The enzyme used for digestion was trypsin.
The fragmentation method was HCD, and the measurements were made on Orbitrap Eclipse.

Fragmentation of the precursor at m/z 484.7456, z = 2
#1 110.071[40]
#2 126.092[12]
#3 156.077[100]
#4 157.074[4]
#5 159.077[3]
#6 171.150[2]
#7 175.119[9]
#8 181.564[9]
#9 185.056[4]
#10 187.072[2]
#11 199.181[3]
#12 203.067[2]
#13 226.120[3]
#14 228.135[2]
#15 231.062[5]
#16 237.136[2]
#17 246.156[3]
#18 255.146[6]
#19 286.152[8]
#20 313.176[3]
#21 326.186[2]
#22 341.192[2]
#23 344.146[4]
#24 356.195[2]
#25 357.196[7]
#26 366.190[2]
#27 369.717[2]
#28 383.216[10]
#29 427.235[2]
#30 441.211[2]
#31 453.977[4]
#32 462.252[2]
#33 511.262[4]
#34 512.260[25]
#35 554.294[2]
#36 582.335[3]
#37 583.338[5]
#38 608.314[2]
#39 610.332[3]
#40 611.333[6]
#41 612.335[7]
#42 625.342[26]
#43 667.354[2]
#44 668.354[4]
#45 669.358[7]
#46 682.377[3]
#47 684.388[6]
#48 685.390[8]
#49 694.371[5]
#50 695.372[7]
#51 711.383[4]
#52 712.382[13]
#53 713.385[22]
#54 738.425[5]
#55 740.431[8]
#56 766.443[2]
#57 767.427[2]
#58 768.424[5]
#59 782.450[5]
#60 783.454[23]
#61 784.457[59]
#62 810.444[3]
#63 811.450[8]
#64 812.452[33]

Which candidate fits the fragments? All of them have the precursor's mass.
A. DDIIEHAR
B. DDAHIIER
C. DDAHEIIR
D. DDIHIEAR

Answer A: DDIIEHAR.

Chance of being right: 99%
Marked peaks: 110.071: imm H | 175.119: y1 | 203.067: a2 | 231.062: b2 | 246.156: y2 | 313.176: y5²⁺ | 344.146: b3 | 366.190: y3-NH3 | 369.717: y6²⁺ | 383.216: y3 | 427.235: y7²⁺ | 512.260: y4 | 608.314: y5-NH3 | 625.342: y5 | 738.425: y6